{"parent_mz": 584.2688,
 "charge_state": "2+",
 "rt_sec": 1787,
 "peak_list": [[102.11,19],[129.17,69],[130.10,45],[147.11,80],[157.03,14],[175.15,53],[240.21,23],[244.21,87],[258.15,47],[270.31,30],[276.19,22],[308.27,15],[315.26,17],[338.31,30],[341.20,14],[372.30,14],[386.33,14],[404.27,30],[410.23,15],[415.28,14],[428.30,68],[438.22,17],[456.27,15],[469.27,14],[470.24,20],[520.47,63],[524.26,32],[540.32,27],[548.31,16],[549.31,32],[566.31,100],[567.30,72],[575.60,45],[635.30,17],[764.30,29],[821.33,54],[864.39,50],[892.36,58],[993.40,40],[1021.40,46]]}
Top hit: REEYGEGAEK (0.99)
Mods: none
Precursor mass error: +2.3 ppm
Explained intensity: 35%
Observed mass: 1166.523 Da
Residues whose order the peaks leave open: R1-E3, Y4-G5
Assigned peaks: 129.17 (a1+ or y1-H2O+); 147.11 (y1+); 258.15 (a2+); 276.19 (y2+); 404.27 (y4+); 415.28 (b3+); 575.60 (prec-H2O++); 635.30 (b5+); 764.30 (b6+); 821.33 (b7+); 892.36 (b8+); 1021.40 (b9+)

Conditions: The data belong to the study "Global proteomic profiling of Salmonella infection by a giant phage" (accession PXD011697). This sample is of Salmonella phage SPN3US origin. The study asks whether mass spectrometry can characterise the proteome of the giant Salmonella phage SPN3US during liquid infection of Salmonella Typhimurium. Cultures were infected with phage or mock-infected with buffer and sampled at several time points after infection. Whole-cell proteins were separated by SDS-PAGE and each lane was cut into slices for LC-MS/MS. Experimental condition: material: cells; medium: M9CA medium with glucose. Digestion of the proteins employed trypsin. The instrument used was Orbitrap Fusion Lumos. Fragment tolerance: 0.5 m/z.